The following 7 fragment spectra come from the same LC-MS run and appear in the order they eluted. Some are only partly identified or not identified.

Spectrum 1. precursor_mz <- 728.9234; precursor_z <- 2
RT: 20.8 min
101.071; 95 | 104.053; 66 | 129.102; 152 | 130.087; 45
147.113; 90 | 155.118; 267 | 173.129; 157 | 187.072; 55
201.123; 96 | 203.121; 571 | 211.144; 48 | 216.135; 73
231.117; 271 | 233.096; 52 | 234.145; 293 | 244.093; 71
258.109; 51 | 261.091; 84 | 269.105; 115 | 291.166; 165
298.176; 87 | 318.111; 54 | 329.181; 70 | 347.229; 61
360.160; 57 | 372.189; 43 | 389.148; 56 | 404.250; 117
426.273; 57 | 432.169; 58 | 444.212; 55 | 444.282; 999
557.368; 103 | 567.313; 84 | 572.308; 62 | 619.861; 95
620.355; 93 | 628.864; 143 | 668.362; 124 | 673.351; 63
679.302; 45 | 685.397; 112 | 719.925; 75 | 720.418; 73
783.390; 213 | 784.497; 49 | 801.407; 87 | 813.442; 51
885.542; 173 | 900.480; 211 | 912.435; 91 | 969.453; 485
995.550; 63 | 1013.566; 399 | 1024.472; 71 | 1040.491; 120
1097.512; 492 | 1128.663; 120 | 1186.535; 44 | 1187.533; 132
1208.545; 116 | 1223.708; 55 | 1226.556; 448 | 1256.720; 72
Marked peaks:
147.113: y1+
234.145: y2+
347.229: y3+
444.282: y4+
557.368: y5+
784.497: y7+
885.542: y8+
1128.663: y10+
1256.720: y11+
628.864: y11++
685.397: y12++
201.123: b2+
329.181: b3+
444.212: b4+
572.308: b5+
673.351: b6+
801.407: b7+
900.480: b8+
1013.566: b9+
1223.708: b11+
129.102: y1-H2O+
130.087: y1-NH3+
216.135: y2-H2O+
426.273: y4-H2O+
619.861: y11-H2O++
620.355: y11-NH3++
783.390: b7-H2O+
995.550: b9-H2O+
173.129: a2+
719.925: p-H2O++
720.418: p-NH3++
211.144: IP internal
244.093: QD internal
298.176: PLS internal
372.189: QDK internal
101.071: Imm-Q
Suggested sequence: SLQDKTQVIPLSK (confident, 99%)
Organism: Cellulophaga lytica; Order not shown by the fragments: none
Likely also present: VMEGAGEDTYLGSK (2+), giving b2+ 231.117, y3+ 291.166, b3+ 360.160, y4+ 404.250, y5+ 567.313, y6+ 668.362, y8+ 912.435, y9+ 969.453, y10+ 1040.491, y11+ 1097.512, y12+ 1226.556

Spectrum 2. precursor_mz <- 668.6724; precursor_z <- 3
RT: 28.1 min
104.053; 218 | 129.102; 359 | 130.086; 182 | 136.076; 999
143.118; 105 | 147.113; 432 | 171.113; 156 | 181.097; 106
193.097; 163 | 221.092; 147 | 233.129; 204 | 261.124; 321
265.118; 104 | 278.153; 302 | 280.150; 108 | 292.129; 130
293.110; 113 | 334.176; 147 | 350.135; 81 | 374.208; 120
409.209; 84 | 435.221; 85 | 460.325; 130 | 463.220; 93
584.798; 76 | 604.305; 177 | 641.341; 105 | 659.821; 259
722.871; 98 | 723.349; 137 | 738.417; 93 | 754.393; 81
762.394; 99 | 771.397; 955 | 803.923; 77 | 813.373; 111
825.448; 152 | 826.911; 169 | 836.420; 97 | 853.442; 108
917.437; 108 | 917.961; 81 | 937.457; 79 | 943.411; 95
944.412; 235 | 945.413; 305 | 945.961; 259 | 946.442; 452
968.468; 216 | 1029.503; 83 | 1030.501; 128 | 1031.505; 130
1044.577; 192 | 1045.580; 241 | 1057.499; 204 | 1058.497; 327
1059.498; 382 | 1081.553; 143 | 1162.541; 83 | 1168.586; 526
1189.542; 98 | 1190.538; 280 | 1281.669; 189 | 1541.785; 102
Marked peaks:
147.113: y1+
460.325: y4+
738.417: y6+
853.442: y7+
968.468: y8+
1081.553: y9+
1168.586: y10+
584.798: y10++
1281.669: y11+
641.341: y11++
722.871: y12++
1541.785: y13+
771.397: y13++
945.961: y16++
171.113: b2+
334.176: b3+
463.220: b4+
836.420: b7+
129.102: y1-H2O+
130.086: y1-NH3+
762.394: y13-H2O++
826.911: y14-H2O++
937.457: y16-NH3++
143.118: a2+
435.221: a4+
193.097: GY-CO internal
221.092: GY internal
233.129: PY-CO internal
261.124: PY internal
350.135: GYE internal
374.208: PYI internal
136.076: Imm-Y
Suggested sequence: IGYEPYISLDDYDKGKK (confident, 99%)
Organism: Cellulophaga lytica; Order not shown by the fragments: Y12-D13, K14-K16

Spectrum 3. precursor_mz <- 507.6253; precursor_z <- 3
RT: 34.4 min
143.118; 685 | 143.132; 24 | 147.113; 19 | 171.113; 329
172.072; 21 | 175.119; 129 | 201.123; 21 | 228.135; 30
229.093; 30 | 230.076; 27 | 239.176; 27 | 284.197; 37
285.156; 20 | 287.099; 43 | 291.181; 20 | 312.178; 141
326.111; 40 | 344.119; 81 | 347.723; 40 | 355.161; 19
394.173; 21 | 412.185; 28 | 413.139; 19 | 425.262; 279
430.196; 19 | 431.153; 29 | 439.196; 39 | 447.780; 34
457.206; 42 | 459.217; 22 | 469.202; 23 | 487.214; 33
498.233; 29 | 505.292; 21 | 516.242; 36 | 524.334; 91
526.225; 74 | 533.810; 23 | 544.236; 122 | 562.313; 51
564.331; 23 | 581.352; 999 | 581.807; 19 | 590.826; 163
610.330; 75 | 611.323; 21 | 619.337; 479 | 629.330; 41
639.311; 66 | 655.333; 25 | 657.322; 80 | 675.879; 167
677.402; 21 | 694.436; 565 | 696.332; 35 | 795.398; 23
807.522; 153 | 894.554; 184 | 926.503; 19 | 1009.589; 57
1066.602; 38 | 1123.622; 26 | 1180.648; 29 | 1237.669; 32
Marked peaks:
175.119: y1+
926.503: y7+
1237.669: y10+
619.337: y10++
675.879: y11++
171.113: b1+
284.197: b2+
347.723: b6++
807.522: b7+
696.332: y5-H2O+
610.330: y10-H2O++
143.118: a1+
Suggested sequence: [+42.0106]-KLLTPVLEHVC[+71.0371]R (unlikely, 25%) or K[+42.0106]LLTPVLEHVC[+71.0371]R (unlikely, 10%)
The fragments leave the site open.

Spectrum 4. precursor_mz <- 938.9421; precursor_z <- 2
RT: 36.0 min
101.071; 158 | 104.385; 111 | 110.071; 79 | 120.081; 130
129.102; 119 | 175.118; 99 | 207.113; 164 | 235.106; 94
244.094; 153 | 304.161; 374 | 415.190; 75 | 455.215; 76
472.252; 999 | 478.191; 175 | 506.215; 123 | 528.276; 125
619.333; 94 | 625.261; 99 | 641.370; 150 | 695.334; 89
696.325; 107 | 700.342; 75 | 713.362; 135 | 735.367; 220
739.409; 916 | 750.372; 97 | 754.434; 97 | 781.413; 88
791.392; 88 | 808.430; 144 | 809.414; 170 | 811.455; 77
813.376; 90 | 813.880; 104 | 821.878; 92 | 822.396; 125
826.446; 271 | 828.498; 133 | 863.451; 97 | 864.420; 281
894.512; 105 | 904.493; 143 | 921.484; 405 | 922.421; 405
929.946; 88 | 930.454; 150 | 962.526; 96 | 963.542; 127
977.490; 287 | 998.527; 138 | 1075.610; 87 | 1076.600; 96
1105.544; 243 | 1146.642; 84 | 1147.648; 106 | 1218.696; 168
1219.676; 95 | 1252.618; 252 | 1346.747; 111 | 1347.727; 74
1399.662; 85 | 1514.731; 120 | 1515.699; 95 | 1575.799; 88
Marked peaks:
175.118: y1+
304.161: y2+
506.215: y4+
735.367: y6+
864.420: y7+
977.490: y8+
1105.544: y9+
1252.618: y10+
1399.662: y11+
700.342: y11++
1514.731: y12+
821.878: y13++
235.106: b2+
478.191: b4+
625.261: b5+
813.376: y13-NH3++
207.113: a2+
929.946: p-H2O++
101.071: Imm-Q
120.081: Imm-F
813.880: y13-NH3++ isotope
930.454: p-H2O++ isotope
Suggested sequence: SFQDFFQLETKSDER (confident, 99%)
Organism: Cellulophaga lytica; Order not shown by the fragments: S1-F2, T10-K11, S12-D13

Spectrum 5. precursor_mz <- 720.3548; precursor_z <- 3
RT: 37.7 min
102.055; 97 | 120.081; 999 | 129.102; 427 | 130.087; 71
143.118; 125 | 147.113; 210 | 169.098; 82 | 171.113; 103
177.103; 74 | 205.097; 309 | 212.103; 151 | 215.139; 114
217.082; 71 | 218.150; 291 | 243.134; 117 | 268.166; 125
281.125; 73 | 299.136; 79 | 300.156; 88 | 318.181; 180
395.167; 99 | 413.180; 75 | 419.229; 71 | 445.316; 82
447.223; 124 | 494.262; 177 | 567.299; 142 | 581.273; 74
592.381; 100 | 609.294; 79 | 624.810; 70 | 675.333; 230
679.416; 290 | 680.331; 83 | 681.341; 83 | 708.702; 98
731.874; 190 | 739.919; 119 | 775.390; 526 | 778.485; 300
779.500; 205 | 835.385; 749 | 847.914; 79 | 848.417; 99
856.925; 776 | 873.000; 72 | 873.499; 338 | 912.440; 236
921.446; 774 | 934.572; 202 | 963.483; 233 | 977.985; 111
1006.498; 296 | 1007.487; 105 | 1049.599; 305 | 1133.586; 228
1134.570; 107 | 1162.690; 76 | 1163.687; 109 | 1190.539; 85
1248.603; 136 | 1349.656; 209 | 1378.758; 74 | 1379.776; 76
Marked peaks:
147.113: y1+
218.150: y2+
494.262: y4+
609.294: y5+
835.385: y7+
963.483: y8+
1133.586: y10+
567.299: y10++
1248.603: y11+
624.810: y11++
1349.656: y12+
675.333: y12++
731.874: y13++
775.390: y14++
856.925: y15++
921.446: y16++
977.985: y17++
1006.498: y18++
205.097: b2+
318.181: b3+
447.223: b4+
129.102: y1-H2O+
130.087: y1-NH3+
847.914: y15-H2O++
848.417: y15-NH3++
912.440: y16-H2O++
177.103: a2+
419.229: a4+
143.118: GI-CO internal
171.113: GI internal
215.139: LT internal
217.082: TD internal
243.134: IE internal
300.156: GIE internal
102.055: Imm-E
120.081: Imm-F
Suggested sequence: FGIEYSLTDGLKPEDFEAK (confident, 99%)
Organism: Cellulophaga lytica; Order not shown by the fragments: G10-L11, P13-E14, F16-E17
Likely also present: NPSNPAVVSEIDGVVSFGKIK (3+), giving b2+ 212.103, b3+ 299.136, b4+ 413.180, y4+ 445.316, y5+ 592.381, y6+ 679.416, y7+ 778.485, y9+ 934.572, y10+ 1049.599, y11+ 1162.690, y13+ 1378.758

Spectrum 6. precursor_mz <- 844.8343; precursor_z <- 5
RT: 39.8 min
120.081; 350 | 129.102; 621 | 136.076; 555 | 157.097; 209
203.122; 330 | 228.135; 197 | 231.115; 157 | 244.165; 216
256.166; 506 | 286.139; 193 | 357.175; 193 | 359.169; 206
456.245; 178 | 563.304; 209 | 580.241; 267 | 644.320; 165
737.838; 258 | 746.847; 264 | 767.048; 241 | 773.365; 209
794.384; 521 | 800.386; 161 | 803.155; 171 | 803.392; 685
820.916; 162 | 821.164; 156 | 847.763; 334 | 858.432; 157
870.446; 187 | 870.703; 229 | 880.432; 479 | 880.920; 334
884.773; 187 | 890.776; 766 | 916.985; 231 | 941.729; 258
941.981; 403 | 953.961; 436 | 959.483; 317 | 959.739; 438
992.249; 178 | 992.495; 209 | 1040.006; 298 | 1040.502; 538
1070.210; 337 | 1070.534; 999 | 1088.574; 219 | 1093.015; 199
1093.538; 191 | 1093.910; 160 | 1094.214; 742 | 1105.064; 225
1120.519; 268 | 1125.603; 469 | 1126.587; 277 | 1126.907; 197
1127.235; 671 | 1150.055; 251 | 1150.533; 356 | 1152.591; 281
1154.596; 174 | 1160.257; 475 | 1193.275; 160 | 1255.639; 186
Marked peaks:
244.165: y2+
1120.519: y9+
1040.006: y18++
1070.210: y29+++
1126.907: y31+++
157.097: b2+
256.166: b3+
1088.574: b32+++
870.446: b18-NH3++
129.102: a2+
286.139: GEV internal
357.175: AGEV internal
120.081: Imm-F
136.076: Imm-Y
1040.502: y18++ isotope
1127.235: y31+++ isotope
Suggested sequence: VGVMAGEVVVAPGDKISFVTGKPFEGTAEKVYMNYASFPK (possible, 60%)

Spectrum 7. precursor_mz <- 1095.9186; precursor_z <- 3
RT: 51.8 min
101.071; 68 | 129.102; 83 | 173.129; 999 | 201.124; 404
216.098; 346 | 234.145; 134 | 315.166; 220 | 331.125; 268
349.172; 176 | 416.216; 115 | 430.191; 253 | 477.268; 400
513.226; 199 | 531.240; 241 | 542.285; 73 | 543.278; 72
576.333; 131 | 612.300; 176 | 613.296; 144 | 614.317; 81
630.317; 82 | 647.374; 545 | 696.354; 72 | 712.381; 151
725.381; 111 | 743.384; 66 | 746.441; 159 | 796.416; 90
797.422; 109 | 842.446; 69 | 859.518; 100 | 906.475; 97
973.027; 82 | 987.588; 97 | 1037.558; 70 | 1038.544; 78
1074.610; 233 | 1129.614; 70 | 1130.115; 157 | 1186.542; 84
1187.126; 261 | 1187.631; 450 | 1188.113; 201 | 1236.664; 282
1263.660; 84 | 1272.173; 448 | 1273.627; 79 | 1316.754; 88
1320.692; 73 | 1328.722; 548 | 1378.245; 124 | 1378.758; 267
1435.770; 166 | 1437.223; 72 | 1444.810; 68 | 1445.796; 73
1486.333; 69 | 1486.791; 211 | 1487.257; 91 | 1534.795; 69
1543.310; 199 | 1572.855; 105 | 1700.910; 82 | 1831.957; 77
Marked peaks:
234.145: y2+
349.172: y3+
477.268: y4+
576.333: y5+
647.374: y6+
746.441: y7+
859.518: y8+
987.588: y9+
1074.610: y10+
1316.754: y12+
1444.810: y13+
1572.855: y14+
1700.910: y15+
1831.957: y16+
973.027: y17++
1037.558: y18++
1129.614: y20++
1187.126: y21++
1236.664: y22++
1272.173: y23++
1328.722: y24++
1378.245: y25++
1435.770: y26++
1543.310: y28++
201.124: b2+
315.166: b3+
416.216: b4+
531.240: b5+
630.317: b6+
743.384: b7+
129.102: y1-H2O+
842.446: y15-NH3++
1263.660: y23-NH3++
1534.795: y28-NH3++
513.226: b5-H2O+
612.300: b6-H2O+
725.381: b7-H2O+
796.416: b8-H2O+
173.129: a2+
216.098: NT internal
331.125: NTD internal
430.191: VNTD internal
101.071: Imm-Q
1130.115: y20++ isotope
1187.631: y21++ isotope
1378.758: y25++ isotope
Suggested sequence: TVNTDVLAVDALELMQQQEISQLVAVKDSK (confident, 99%)
Organism: Cellulophaga lytica; Order not shown by the fragments: T1-V2, A11-L12, E19-I20, S29-K30

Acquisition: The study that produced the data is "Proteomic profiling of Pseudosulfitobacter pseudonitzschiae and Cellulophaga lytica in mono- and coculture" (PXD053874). The study's record names Cellulophaga lytica and Pseudosulfitobacter pseudonitzschiae. Recorded for this sample: material: cells from agar colonies; medium: RMAR agar (1.2% agar). Proteins were cut into peptides with trypsin. Instrument: Orbitrap Exploris 480, HCD.